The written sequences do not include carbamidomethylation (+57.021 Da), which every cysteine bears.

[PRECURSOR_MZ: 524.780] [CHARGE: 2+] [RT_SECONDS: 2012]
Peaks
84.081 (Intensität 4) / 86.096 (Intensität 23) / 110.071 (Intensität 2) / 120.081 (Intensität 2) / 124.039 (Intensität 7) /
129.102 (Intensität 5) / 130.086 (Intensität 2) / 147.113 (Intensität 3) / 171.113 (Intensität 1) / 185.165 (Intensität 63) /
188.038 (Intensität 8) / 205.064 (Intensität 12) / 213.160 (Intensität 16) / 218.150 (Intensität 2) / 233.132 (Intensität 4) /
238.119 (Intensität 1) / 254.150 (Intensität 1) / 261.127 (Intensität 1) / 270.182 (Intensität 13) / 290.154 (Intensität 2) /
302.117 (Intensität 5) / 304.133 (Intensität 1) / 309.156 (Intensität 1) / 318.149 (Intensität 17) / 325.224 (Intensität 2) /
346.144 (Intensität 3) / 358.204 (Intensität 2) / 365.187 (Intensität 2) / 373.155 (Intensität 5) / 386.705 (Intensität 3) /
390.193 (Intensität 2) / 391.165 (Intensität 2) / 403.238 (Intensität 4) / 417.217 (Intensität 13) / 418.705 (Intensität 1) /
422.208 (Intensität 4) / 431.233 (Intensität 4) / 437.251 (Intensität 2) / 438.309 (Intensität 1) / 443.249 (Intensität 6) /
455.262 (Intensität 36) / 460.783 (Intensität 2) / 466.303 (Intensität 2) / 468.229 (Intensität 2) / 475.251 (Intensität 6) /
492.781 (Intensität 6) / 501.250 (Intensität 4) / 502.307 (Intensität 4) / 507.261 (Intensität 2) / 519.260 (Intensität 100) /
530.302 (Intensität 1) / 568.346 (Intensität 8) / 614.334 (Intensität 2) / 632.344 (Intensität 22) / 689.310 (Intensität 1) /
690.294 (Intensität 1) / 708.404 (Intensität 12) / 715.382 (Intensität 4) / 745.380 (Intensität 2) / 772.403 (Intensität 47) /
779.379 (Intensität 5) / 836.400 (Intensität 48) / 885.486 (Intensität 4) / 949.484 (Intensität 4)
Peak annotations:
147.113,y1 +K
218.150,y2 +A
365.187,y3 +M(ox)
422.208,y4 +G
519.260,y5 +P
632.344,y6 +I
779.379,y7 +M(ox)
390.193,y7++
836.400,y8 +G
418.705,y8++
949.484,y9 +L
475.251,y9++
213.160,b2 +VL
270.182,b3 +G
417.217,b4 +M(ox)
530.302,b5 +I
129.102,y1-H2O
130.086,y1-NH3
455.262,y5-CH4SO
568.346,y6-CH4SO
715.382,y7-CH4SO
772.403,y8-CH4SO
386.705,y8-CH4SO++
885.486,y9-CH4SO
443.249,y9-CH4SO++
466.303,b5-CH4SO
185.165,a2
502.307,a5
492.781,precursor-CH4SO++
171.113,internal-LG
205.064,internal-GM(ox)
233.132,internal-M(ox)I-CO
261.127,internal-M(ox)I
302.117,internal-PGM(ox)
318.149,internal-LGM(ox)
373.155,internal-PGM(ox)A
431.233,internal-LGM(ox)I
84.081,immonium K-NH3
86.096,immonium L/I
Possible sequences: {"VLGM(ox)IPGM(ox)AK": "99%"}
Chemical formula: C45H81N11O13S2; Monoisotopic mass: 1047.5457 Da; Bond coverage: 9 of 9; Neutral mass: 1047.545 Da; Order not fixed by the main ion series: none

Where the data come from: The analysed material came from Lathyrus oleraceus. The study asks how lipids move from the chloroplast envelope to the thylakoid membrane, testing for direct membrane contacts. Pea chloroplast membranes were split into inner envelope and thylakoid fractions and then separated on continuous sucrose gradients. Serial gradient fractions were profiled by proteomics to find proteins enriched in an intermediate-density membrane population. The protein sample was treated with trypsin for digestion. The mass spectrometer was Orbitrap Eclipse.